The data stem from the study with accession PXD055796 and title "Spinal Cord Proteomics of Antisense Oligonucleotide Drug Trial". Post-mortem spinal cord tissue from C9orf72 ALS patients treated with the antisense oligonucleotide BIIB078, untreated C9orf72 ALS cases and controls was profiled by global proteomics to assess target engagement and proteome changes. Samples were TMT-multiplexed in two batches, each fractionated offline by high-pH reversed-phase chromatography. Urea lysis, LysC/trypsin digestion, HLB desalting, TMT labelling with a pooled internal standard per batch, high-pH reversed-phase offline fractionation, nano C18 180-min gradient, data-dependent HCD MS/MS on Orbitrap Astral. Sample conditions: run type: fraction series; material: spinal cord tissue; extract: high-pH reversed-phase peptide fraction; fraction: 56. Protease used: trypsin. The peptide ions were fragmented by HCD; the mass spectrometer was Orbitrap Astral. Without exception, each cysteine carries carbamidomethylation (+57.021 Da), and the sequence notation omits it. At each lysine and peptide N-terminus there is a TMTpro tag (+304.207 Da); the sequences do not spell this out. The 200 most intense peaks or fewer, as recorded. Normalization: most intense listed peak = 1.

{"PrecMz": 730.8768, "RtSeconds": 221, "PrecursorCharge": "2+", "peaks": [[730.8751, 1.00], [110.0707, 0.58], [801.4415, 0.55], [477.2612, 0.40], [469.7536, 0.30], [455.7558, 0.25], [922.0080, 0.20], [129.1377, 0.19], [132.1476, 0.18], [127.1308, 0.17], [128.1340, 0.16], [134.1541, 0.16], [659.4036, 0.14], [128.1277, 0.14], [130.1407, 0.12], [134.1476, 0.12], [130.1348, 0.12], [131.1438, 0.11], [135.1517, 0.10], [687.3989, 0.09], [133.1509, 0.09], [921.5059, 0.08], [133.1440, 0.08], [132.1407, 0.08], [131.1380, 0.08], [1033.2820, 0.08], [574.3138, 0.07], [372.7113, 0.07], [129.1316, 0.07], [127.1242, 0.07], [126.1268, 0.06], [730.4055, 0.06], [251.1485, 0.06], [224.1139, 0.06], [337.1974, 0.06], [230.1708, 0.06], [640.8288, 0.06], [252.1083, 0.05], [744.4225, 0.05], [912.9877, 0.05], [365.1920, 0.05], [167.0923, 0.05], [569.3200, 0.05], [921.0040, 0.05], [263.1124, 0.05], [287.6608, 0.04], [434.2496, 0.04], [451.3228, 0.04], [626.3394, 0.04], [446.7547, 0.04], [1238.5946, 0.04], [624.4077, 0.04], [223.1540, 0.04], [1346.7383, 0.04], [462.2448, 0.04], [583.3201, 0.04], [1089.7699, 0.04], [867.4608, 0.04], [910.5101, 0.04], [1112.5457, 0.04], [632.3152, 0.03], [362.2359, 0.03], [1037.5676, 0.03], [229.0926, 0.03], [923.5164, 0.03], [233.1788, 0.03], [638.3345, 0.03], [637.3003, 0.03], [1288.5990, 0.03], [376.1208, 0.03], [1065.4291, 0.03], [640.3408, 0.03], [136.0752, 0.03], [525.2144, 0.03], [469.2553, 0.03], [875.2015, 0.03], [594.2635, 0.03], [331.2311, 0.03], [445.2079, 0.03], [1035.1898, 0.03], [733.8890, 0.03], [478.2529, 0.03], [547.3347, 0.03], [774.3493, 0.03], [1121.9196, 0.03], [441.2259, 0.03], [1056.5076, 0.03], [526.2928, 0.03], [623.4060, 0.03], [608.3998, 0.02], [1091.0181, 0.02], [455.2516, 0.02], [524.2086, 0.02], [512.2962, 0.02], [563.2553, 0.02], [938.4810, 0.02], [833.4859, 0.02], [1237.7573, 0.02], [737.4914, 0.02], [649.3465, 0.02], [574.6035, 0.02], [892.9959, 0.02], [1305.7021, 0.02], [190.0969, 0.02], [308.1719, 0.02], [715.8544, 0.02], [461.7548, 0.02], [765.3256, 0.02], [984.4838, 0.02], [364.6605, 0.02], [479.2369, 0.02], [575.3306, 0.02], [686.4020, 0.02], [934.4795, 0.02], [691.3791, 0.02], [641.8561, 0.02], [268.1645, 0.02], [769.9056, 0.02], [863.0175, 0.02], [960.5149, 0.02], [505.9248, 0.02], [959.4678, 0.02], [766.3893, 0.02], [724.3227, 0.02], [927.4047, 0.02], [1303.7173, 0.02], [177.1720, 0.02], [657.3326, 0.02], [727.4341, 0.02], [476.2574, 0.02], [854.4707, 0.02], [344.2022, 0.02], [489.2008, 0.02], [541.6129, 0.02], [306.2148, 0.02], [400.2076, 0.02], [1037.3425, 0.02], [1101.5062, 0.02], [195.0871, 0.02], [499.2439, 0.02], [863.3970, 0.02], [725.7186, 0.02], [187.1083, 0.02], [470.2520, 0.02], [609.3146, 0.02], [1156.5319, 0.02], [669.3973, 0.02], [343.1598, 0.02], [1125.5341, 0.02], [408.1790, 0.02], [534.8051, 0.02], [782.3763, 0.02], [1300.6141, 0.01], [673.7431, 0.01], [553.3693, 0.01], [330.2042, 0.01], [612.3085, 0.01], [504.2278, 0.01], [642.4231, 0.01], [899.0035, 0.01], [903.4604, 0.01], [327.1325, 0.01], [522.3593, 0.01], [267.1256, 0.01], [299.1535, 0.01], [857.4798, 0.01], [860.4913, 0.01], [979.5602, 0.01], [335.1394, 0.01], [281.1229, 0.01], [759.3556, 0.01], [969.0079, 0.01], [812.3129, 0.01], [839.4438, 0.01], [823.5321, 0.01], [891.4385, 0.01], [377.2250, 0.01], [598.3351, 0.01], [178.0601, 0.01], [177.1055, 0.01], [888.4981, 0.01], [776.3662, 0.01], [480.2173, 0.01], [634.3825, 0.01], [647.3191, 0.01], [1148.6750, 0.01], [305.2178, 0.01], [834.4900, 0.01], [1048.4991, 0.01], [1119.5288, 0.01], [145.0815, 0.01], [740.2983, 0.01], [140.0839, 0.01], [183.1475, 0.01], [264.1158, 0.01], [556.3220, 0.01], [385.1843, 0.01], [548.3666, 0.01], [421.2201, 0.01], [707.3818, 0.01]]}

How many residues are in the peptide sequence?
The peptide has 11 residues.

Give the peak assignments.
immonium H (110.07), reporter (126.13), reporter (127.12), reporter (127.13), reporter (128.13), reporter (128.13), reporter (129.13), reporter (129.14), reporter (130.13), reporter (130.14), reporter (131.14), reporter (131.14), reporter (132.14), reporter (132.15), reporter (133.14), reporter (133.15), reporter (134.15), reporter (134.15), reporter (135.15), immonium Y (136.08), int. GH-CO (167.09), int. GH (195.09), int. HI-CO (223.15), int. NN (229.09), int. HI (251.15), int. GGH (252.11), int. PIG (268.16), int. GHI (308.17), b1 (362.24), int. HIN (365.19), int. PIGGH (462.24), b7^2 (469.75), b7^2 isotope (470.25), b2 (477.26), int. HINN (479.24), b8^2 (526.29), b3 (574.31), int. PIGGHI (575.33), b9^2 (583.32), b10^2 (640.34), a4 (659.40), b4-H2O (669.40), b4 (687.40), precursor^2 (730.88), b5 (744.42), y7 (774.35), b6 (801.44), y9 (984.48)

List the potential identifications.
GDPIGGHINNY
Confidence: 0.99

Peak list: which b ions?
b1, b2, b3, b4, b5, b6, b7, b8, b9 and b10.

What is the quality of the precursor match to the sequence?
The mass error is +0.7 ppm, as the calculated m/z is 730.8763.